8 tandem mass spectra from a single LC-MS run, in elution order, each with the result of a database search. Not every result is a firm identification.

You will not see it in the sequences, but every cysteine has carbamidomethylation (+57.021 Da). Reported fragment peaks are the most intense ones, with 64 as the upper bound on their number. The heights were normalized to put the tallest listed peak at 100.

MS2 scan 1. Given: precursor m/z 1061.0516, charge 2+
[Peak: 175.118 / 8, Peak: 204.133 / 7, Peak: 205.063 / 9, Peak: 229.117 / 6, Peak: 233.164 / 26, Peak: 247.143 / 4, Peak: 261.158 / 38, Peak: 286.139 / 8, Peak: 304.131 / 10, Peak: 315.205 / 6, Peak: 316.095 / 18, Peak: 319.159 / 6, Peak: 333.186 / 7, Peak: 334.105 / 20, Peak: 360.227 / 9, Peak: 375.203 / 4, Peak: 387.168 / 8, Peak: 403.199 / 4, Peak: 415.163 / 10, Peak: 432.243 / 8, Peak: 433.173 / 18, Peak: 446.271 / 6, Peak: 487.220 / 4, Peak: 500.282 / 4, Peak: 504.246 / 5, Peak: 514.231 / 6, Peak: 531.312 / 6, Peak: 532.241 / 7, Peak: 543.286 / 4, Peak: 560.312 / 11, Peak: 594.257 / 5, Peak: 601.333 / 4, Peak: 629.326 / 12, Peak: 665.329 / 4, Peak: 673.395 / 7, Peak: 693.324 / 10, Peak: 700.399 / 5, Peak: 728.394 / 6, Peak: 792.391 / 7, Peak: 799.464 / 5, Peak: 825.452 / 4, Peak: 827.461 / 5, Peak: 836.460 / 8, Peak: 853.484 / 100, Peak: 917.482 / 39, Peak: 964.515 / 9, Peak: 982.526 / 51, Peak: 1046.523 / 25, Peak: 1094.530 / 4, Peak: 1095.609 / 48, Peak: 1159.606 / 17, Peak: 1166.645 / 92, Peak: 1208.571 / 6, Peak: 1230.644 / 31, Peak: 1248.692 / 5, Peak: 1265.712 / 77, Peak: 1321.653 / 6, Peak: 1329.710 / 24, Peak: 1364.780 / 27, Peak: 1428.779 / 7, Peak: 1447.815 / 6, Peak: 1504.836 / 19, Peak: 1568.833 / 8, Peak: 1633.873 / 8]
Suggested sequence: LFVEGM[Oxidation]VVAIEPM[Oxidation]INLGTR 0.99
Elemental formula: C94H157N23O28S2
Calculated mass: 2120.1010 Da
Error: -5.8 ppm
Share of listed intensity explained: 81%
Residues whose order the peaks leave open: L1-F2, E4-M6, P12-M13, G17-T18
Interpreted peaks: y1+ at 175.12, a2+ at 233.16, b2+ at 261.16, internal VEG at 286.14, internal GM[Oxidation]V at 304.13, internal EGM[Oxidation]-H2O at 316.10, y3+ at 333.19, internal EGM[Oxidation] at 334.11, b3+ at 360.23, internal GM[Oxidation]VV at 403.20, internal VEGM[Oxidation] at 433.17, y4+ at 446.27, internal IEPM[Oxidation] at 487.22, y5-NH3+ at 543.29, y5+ at 560.31, b6-CH4SO+ at 629.33, a6+ at 665.33, y6+ at 673.40, b6+ at 693.32, b7-CH4SO+ at 728.39, b7+ at 792.39, b8-CH4SO+ at 827.46, y8-CH4SO+ at 853.48, y8+ at 917.48, y9-CH4SO+ at 982.53, y9+ at 1046.52, y10-CH4SO+ at 1095.61, y10+ at 1159.61, y11-CH4SO+ at 1166.65, y11+ at 1230.64, y12-CH4SO+ at 1265.71, y12+ at 1329.71, y13-CH4SO+ at 1364.78, y13+ at 1428.78, y15-CH4SO+ at 1568.83
Probable second peptide in the scan: TGANENTIINFSDDVVIDGK, charge 2, m/z 1061.51; its peaks: y2+ at 204.13, y3+ at 319.16, y4+ at 432.24, y5+ at 531.31, y10+ at 1094.53, y11+ at 1208.57, y12+ at 1321.65

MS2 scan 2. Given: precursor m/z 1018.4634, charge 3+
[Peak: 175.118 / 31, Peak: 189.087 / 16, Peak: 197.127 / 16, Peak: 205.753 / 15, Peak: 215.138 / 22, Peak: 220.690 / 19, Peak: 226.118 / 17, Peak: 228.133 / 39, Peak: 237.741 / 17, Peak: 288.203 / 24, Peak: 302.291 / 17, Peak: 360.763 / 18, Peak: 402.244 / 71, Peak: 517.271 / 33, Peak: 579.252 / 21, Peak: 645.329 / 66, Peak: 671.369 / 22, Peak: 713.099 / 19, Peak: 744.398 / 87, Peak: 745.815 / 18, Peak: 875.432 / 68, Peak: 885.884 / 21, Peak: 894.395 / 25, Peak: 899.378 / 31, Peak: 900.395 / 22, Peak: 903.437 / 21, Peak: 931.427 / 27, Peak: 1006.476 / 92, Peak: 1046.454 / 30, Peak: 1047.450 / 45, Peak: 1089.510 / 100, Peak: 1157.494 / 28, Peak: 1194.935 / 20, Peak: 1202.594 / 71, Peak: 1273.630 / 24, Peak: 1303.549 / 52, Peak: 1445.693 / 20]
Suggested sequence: FPGHTDYLDQELEGNALM[Oxidation]MMVQDNLR 0.90
Elemental formula: C130H201N35O44S3
Calculated mass: 3052.3729 Da
Error: -1.5 ppm
Share of listed intensity explained: 72%
Residues whose order the peaks leave open: F1-L8, Q10-E11, L12-A16, L17-M18
Interpreted peaks: y1+ at 175.12, internal VQ at 228.13, y2+ at 288.20, y3+ at 402.24, y4+ at 517.27, b10-NH3++ at 579.25, y5+ at 645.33, y6+ at 744.40, y7+ at 875.43, b16-NH3++ at 885.88, b16++ at 894.40, a8+ at 903.44, b8+ at 931.43, y8+ at 1006.48, b9+ at 1046.45, y9-CH4SO+ at 1089.51, b10-NH3+ at 1157.49, y10-CH4SO+ at 1202.59, y11-CH4SO+ at 1273.63, b11+ at 1303.55

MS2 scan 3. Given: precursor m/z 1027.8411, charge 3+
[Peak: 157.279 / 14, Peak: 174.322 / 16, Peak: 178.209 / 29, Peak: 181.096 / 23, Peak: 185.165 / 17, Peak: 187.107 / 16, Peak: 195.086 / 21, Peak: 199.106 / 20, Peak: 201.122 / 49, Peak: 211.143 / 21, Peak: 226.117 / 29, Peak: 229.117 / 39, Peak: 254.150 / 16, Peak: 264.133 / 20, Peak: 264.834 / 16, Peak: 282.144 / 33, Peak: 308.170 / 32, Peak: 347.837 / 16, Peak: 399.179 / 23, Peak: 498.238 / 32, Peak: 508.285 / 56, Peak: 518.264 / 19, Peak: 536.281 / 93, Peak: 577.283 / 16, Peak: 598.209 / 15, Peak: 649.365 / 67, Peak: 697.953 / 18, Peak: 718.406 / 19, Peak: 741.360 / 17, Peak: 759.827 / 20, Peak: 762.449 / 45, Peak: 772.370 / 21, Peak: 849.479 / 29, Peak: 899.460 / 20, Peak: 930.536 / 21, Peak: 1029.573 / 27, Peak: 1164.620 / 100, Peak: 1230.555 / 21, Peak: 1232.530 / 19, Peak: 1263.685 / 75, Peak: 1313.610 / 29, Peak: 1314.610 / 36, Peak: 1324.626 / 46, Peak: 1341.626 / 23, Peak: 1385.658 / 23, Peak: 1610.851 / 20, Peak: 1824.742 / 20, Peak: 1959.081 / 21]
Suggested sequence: DIIGHILSVTDVPTTAAFLDNM[Oxidation]KDMGYK 0.90
Elemental formula: C136H217N33O44S2
Calculated mass: 3080.5199 Da
Error: -6.0 ppm
Share of listed intensity explained: 59%
Residues whose order the peaks leave open: D1-I2, I3-H5, V9-D11, P13-F18, L19-M22, K23-D24, M25-K28
Interpreted peaks: internal PT-H2O at 181.10, internal SV at 187.11, internal GH at 195.09, internal PT at 199.11, a2+ at 201.12, b2+ at 229.12, internal IGH at 308.17, y4+ at 498.24, a5+ at 508.29, b5-H2O+ at 518.26, b5+ at 536.28, b6+ at 649.37, y6+ at 741.36, b7+ at 762.45, b8+ at 849.48, b9-H2O+ at 930.54, b11+ at 1164.62, y10+ at 1230.56, b12+ at 1263.69, y11-CH4SO+ at 1313.61, y11-CH4SO+ isotope at 1314.61

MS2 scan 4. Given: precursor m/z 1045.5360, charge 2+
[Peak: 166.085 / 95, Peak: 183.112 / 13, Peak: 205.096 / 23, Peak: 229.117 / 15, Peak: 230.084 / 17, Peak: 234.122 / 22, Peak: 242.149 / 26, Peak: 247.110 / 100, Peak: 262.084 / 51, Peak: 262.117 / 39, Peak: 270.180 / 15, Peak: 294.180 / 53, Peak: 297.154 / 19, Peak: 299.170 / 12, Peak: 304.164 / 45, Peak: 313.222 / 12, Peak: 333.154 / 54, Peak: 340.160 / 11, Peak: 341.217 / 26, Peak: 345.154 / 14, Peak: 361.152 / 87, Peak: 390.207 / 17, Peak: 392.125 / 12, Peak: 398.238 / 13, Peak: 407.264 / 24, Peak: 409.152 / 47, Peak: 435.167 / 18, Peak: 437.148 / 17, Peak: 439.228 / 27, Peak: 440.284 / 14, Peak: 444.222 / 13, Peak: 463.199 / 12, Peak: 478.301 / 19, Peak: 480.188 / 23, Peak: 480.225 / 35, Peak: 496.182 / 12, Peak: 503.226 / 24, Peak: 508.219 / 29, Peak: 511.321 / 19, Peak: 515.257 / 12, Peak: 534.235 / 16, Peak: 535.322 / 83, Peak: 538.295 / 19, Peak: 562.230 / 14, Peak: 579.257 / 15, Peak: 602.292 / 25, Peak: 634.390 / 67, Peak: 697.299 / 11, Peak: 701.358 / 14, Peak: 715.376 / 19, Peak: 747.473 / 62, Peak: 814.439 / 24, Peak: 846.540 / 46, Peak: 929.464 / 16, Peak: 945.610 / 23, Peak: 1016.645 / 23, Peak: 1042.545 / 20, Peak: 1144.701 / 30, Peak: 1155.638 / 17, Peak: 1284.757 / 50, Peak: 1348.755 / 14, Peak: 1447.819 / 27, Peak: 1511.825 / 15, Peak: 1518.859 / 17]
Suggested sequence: VM[Oxidation]NFAYGM[Oxidation]GAAVVIVGALFK 0.99
Elemental formula: C97H152N22O25S2
Calculated mass: 2089.0740 Da
Error: -7.9 ppm
Share of listed intensity explained: 67%
Residues whose order the peaks leave open: V1-M2, G7-M8, G9-A10, F19-K20
Interpreted peaks: b2-CH4SO+ at 183.11, internal NF-CO at 234.12, internal AAV at 242.15, b2+ at 247.11, internal M[Oxidation]N at 262.08, internal NF at 262.12, internal AVV at 270.18, y2+ at 294.18, b3-CH4SO+ at 297.15, internal GAAV at 299.17, a3+ at 333.15, internal AAVV at 341.22, b3+ at 361.15, y3+ at 407.26, internal M[Oxidation]NF at 409.15, b4-CH4SO+ at 444.22, y4+ at 478.30, internal M[Oxidation]NFA at 480.19, a4+ at 480.23, b4+ at 508.22, b5-CH4SO+ at 515.26, y5+ at 535.32, b5-NH3+ at 562.23, b5+ at 579.26, y6+ at 634.39, y7+ at 747.47, y8+ at 846.54, y9+ at 945.61, y10+ at 1016.65, y12+ at 1144.70, y14-CH4SO+ at 1284.76, y14+ at 1348.76, y15-CH4SO+ at 1447.82, y15+ at 1511.83, y16-CH4SO+ at 1518.86

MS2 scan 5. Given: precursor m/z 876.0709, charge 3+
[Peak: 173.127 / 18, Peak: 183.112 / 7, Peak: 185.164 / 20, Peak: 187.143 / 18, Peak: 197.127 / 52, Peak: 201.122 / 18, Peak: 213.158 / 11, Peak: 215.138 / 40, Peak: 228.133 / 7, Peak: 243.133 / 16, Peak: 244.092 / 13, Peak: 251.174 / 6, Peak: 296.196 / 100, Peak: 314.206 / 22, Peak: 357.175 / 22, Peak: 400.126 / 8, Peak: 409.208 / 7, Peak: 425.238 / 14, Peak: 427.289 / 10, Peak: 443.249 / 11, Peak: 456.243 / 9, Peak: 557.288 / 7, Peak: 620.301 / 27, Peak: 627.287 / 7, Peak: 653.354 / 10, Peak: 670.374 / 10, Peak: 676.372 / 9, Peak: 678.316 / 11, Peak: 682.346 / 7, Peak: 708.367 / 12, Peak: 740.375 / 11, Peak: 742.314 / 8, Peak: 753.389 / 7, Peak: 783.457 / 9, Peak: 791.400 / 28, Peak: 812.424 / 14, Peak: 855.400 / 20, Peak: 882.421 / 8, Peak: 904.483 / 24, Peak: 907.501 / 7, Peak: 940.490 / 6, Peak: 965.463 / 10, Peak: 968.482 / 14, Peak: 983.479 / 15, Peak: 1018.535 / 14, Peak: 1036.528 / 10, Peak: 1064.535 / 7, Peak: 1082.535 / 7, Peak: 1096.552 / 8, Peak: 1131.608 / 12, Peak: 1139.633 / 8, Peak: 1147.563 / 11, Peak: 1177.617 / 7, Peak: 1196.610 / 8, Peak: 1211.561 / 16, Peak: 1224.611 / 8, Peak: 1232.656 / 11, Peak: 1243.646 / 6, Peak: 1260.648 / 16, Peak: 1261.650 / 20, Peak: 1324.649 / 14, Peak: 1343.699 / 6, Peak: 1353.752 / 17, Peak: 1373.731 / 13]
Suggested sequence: RPDELAAETIQFM[Oxidation]MDELPNFDK 0.45 / RPDELAAETIQFMM[Oxidation]DELPNFDK 0.45
The doubt is over which residue is modified.
Interpreted peaks for the leading candidate: y3+ at 409.21, y5+ at 620.30, b6+ at 682.35, b7+ at 753.39, b8+ at 882.42, b9-H2O+ at 965.46, b9+ at 983.48, b10+ at 1096.55, b11+ at 1224.61

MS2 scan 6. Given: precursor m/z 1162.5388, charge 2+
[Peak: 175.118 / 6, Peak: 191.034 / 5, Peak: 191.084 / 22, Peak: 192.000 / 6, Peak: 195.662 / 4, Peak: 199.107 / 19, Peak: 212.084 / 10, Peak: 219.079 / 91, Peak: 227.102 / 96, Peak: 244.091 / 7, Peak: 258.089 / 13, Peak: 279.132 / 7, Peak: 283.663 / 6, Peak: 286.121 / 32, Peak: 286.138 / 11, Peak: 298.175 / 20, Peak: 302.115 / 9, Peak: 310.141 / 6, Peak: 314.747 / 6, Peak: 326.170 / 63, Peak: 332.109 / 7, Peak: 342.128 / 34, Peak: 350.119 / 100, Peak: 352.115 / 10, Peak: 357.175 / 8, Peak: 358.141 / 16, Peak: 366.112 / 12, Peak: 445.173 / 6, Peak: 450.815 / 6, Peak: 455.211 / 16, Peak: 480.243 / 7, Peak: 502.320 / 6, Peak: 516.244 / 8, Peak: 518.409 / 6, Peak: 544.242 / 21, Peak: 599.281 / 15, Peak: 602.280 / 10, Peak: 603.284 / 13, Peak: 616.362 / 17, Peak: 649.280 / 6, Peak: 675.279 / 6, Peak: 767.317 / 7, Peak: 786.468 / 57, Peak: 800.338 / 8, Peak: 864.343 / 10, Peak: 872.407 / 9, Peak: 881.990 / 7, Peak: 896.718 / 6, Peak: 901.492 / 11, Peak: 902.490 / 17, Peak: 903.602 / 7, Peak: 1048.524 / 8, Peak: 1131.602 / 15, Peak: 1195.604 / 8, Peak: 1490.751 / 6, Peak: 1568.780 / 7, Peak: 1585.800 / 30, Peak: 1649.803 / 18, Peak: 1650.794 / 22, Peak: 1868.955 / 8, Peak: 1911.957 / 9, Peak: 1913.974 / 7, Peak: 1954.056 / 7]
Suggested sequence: M[Oxidation]AMPEVPEDIFM[Oxidation]DGLNELLK 0.85 / MAM[Oxidation]PEVPEDIFM[Oxidation]DGLNELLK 0.05
The doubt is over which residue is modified.
Elemental formula: C101H162N22O34S3
Calculated mass: 2323.0786 Da
Error: -6.7 ppm
Share of listed intensity explained: 58%
Residues whose order the peaks leave open: M1-A2, P4-V6, P7-I10, G14-L15, E17-K20
Interpreted peaks for the leading candidate: a2+ at 191.08, b2+ at 219.08, b3-CH4SO+ at 286.12, internal DGL at 286.14, internal PEV at 326.17, b3-H2O+ at 332.11, internal PED at 342.13, b3+ at 350.12, internal LNE at 357.18, internal MPE at 358.14, internal EVPE at 455.21, y4+ at 502.32, internal PEDIF at 602.28, y5+ at 616.36, b6+ at 675.28, y7+ at 786.47, y8+ at 901.49, y9+ at 1048.52, y10-CH4SO+ at 1131.60, y10+ at 1195.60, y14-CH4SO+ at 1585.80, y14+ at 1649.80, y14+ isotope at 1650.79

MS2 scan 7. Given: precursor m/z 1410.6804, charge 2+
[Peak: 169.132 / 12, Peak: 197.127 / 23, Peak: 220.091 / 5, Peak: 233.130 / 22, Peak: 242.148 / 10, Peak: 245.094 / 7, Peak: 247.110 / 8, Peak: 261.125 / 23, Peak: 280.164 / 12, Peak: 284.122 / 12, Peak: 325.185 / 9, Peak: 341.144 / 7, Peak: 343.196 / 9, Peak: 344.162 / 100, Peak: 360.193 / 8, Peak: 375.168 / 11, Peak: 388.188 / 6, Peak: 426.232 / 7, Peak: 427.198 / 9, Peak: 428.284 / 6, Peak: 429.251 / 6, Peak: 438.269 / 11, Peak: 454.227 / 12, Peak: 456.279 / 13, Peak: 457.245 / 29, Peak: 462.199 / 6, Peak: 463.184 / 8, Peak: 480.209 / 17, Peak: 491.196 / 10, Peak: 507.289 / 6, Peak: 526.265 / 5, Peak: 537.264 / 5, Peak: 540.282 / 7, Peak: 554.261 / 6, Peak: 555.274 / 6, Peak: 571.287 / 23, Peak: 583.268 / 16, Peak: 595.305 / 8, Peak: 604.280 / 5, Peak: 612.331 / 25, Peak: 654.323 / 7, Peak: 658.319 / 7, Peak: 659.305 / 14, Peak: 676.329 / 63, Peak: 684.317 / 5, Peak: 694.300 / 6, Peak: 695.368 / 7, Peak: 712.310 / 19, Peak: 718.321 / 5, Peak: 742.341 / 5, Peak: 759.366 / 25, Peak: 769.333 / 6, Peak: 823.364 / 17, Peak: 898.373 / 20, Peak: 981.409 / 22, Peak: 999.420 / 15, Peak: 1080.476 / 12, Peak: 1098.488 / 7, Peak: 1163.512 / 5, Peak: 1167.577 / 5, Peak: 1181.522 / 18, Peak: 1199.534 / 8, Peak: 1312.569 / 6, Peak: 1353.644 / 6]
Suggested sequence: AGILTPADGLEEGETVTMLVM[Oxidation]PVM[Oxidation]LNS 0.85
Elemental formula: C120H202N28O43S3
Calculated mass: 2819.3643 Da
Error: -6.4 ppm
Share of listed intensity explained: 55%
Residues whose order the peaks leave open: A1-I3, L4-T5, P6-E12, G13-E14, T15-V20, P22-V23, M24-L25, N26-S27
Interpreted peaks: y2+ at 220.09, b3+ at 242.15, internal PAD at 284.12, internal PADG at 341.14, internal VM[Oxidation]P at 344.16, internal LVM[Oxidation] at 360.19, internal M[Oxidation]LN at 375.17, a5+ at 428.28, b5-H2O+ at 438.27, internal PADGL at 454.23, b5+ at 456.28, internal LVM[Oxidation]P at 457.25, y4-H2O+ at 462.20, y4-NH3+ at 463.18, y4+ at 480.21, internal M[Oxidation]PVM[Oxidation] at 491.20, internal PVM[Oxidation]LN at 571.29, internal PADGLE at 583.27, y6-CH4SO+ at 612.33, y6-H2O+ at 658.32, y6-NH3+ at 659.31, y6+ at 676.33, y7-CH4SO+ at 759.37, y7+ at 823.36, b12+ at 1167.58, b14+ at 1353.64

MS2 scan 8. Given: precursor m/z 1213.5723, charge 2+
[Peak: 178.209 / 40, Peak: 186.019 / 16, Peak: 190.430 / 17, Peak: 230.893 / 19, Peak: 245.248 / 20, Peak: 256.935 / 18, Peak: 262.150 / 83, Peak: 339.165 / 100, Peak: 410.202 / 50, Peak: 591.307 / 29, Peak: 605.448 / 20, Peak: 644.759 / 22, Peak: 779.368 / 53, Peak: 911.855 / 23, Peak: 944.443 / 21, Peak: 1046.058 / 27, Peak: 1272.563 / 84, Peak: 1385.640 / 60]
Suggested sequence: [Gln->pyro-Glu]-QLNALSNM[Oxidation]GLISCFVGMLTDSR 0.90
Elemental formula: C102H168N28O34S3
Calculated mass: 2425.1440 Da
Error: -5.7 ppm
Share of listed intensity explained: 65%
Residues whose order the peaks leave open: Q1-N3, L5-L10, S12-V15, G16-M17, L18-D20, S21-R22
Interpreted peaks: y2+ at 262.15, b3+ at 339.17, b4+ at 410.20, y5+ at 591.31, y7+ at 779.37, y11+ at 1272.56, y12+ at 1385.64

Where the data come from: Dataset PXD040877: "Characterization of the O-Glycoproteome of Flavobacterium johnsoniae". The material is from Flavobacterium johnsoniae UW101. Recorded for this sample: strain: UW101; material: soluble fraction; extract: SDS-PAGE gel bands, trypsin digest. Proteins were proteolysed with trypsin. The measurements were made on Orbitrap Fusion Lumos.